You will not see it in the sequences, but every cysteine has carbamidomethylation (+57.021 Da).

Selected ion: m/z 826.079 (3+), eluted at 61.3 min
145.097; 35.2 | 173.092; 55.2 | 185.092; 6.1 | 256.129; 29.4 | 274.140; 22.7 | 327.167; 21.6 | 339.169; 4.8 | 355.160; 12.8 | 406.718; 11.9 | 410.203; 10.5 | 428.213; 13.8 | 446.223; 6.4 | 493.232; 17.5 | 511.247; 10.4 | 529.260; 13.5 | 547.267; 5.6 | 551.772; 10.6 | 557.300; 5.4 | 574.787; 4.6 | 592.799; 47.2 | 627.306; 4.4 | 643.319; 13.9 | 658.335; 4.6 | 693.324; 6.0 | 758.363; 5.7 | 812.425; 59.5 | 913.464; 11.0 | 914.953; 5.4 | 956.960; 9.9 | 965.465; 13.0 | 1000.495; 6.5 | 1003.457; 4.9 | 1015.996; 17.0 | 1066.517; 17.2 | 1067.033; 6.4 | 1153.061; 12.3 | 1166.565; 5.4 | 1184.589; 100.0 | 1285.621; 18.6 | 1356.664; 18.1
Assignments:
557.300	y5+
812.425	y8+
406.718	y8++
913.464	y9+
1000.495	y10+
1184.589	y12+
592.799	y12++
1285.621	y13+
643.319	y13++
1356.664	y14+
914.953	y20++
965.465	y21++
1015.996	y22++
1066.517	y23++
173.092	b2+
274.140	b3+
446.223	b5+
547.267	b6+
1166.565	y12-H2O+
956.960	y21-NH3++
256.129	b3-H2O+
327.167	b4-H2O+
428.213	b5-H2O+
529.260	b6-H2O+
758.363	b9-H2O+
1003.457	b12-H2O+
145.097	a2+
185.092	int(PS)
Ranking: {"TATATTTGATGSVATPSSTPGTAHTTK": "firm"}
Modifications: none
Formula: C101H170N30O42
Monoisotopic mass: 2475.2089 Da
Cleavages seen: 13 of 26
Organism: Homo sapiens
Precursor neutral mass: 2475.215 Da

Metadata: organism=Homo sapiens. Conditions of this sample: material: colorectal tissue, microdissected cells (FFPE); clinical group: cancer. The experiment used HCD for fragmentation.